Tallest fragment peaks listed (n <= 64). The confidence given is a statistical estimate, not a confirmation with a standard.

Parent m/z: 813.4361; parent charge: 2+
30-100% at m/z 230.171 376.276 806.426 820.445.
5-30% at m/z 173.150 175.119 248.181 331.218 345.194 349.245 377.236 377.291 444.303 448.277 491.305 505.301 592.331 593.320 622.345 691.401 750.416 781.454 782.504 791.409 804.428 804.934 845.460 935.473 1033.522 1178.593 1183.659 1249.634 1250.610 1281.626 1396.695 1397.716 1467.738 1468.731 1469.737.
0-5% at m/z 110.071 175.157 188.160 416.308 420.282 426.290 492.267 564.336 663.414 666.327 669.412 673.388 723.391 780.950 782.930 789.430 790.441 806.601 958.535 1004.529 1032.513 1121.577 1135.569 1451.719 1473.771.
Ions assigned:
* 376.276 = y1 +K[TMT6plex]
* 491.305 = y2 +D
* 622.345 = y3 +M
* 723.391 = y4 +T
* 820.445 = y5 +P
* 935.473 = y6 +D
* 1121.577 = y8 +SV
* 1178.593 = y9 +G
* 1249.634 = y10 +A
* 377.236 = b1 +[TMT6plex]-F
* 448.277 = b2 +A
* 505.301 = b3 +G
* 592.331 = b4 +S
* 691.401 = b5 +V
* 806.426 = b6 +D
* 1004.529 = b8 +PT
* 1135.569 = b9 +M
* 673.388 = b5-H2O
* 349.245 = a1
* 420.282 = a2
* 564.336 = a4
* 804.428 = precursor-H2O++
* 230.171 = intact tag
* 804.934 = precursor-H2O++ isotope
Top candidate: [TMT6plex]-FAGSVDPTMDK[TMT6plex]
Reliability: 99%
Modifications: a TMT 6/10/11-plex tag on the N-terminus and a TMT 6/10/11-plex tag on K11; Molecular formula: C66[13C]8H118N14[15N]2O22S; Error: +2.5 ppm; Explained intensity: 62%; Backbone bonds with an ion: 10 of 10; Observed mass: 1624.858 Da

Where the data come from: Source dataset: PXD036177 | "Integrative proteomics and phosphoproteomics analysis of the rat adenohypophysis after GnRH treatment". Organism(s): Rattus norvegicus. Protein cleavage by trypsin. Run on Q Exactive HF, fragmented with HCD.